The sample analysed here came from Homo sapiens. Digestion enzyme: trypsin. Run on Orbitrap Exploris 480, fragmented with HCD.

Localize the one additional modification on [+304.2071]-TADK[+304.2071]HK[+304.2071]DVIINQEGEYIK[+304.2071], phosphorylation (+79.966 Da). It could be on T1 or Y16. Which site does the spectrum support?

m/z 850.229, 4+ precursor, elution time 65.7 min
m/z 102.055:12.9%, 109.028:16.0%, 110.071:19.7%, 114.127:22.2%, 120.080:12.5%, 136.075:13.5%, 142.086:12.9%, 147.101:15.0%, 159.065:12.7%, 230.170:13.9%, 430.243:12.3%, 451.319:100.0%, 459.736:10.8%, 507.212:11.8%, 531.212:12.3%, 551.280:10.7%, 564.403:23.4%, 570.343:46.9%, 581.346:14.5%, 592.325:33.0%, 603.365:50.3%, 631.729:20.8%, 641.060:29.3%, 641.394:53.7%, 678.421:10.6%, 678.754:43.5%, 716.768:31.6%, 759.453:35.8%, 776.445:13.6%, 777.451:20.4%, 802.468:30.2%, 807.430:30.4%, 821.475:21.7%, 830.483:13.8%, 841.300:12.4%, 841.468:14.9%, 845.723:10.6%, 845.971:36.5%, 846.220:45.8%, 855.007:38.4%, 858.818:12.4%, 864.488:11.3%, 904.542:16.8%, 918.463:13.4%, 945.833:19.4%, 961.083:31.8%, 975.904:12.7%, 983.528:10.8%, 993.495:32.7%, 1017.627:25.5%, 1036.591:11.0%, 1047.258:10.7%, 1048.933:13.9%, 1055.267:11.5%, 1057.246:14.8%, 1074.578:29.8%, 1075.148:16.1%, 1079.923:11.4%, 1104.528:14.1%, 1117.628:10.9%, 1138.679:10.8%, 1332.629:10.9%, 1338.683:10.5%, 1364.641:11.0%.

Modified at Y16: [+304.2071]-TADK[+304.2071]HK[+304.2071]DVIINQEGEY[+79.9663]IK[+304.2071]. Putting the modification on Y16 matches b7+++ at 570.343, b8+++ at 603.365 and b10+++ at 678.754; putting it on T1 does not.

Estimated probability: 99%
Interpreted peaks:
451.319  y1
564.403  y2
807.430  y3
993.495  y5
1364.641  y8
592.325  b3
581.346  b5++
855.007  b7++
570.343  b7+++
904.542  b8++
603.365  b8+++
961.083  b9++
641.060  b9+++
1017.627  b10++
678.754  b10+++
716.768  b11+++
1138.679  b12++
759.453  b12+++
802.468  b13+++
821.475  b14+++
864.488  b15+++
918.463  y4-H2O
459.736  y4-H2O++
1104.528  y6-H2O
845.723  p-H2O++++
845.971  p-NH3++++
102.055  Imm-E
110.071  Imm-H
136.075  Imm-Y
641.394  b9+++ M+1
846.220  p-NH3++++ M+1